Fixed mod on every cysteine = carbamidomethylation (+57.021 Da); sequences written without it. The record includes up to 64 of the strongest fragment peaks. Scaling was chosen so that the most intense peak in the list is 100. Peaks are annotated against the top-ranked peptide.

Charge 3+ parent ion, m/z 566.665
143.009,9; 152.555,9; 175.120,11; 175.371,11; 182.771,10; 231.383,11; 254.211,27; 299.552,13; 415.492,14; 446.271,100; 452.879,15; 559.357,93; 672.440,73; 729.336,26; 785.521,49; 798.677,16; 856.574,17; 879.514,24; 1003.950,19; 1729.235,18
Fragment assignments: 175.120 [y1], 446.271 [y4], 559.357 [y5], 672.440 [y6], 785.521 [y7], 856.574 [y8], 729.336 [b7]
Proposed sequence: LEDLSGNIAILIGTLR
P(correct): 90%
Modified residues: none
Precursor neutral mass: 1696.973 Da

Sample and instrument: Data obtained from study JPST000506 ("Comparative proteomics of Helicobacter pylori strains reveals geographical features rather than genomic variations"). Recorded for this sample: organism: Helicobacter pylori. Enzymatic digestion was performed using trypsin.